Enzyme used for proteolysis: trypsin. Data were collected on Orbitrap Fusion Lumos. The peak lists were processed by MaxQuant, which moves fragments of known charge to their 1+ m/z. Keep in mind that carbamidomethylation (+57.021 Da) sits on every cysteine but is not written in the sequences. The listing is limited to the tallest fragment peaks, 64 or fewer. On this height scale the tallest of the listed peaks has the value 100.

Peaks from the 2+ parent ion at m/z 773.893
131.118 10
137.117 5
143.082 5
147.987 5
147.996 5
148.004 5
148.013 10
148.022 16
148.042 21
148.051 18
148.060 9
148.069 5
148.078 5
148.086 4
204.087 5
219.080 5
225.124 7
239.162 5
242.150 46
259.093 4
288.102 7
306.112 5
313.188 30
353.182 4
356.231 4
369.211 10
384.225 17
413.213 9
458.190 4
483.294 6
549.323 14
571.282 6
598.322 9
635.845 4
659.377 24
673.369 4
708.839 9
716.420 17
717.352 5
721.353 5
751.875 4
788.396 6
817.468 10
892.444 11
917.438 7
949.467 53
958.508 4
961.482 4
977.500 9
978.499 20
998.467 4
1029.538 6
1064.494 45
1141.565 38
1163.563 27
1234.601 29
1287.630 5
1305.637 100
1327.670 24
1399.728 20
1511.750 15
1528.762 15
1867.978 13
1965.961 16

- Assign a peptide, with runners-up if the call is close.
  LQAAVDGPMDK(+8)K(+8)EE 99%

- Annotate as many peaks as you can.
  143.082 (internal AA), 148.060 (y1), 225.124 (b2-NH3), 242.150 (b2), 259.093 (y2-H2O), 313.188 (b3), 356.231 (a4), 384.225 (b4), 413.213 (y3), 483.294 (b5), 549.323 (y4), 598.322 (b6), 635.845 (b12^2), 708.839 (y13-NH3^2), 717.352 (y13^2), 892.444 (y7), 949.467 (y8), 998.467 (b10), 1064.494 (y9), 1163.563 (y10), 1234.601 (y11), 1287.630 (y12-H2O), 1305.637 (y12), 1399.728 (b13)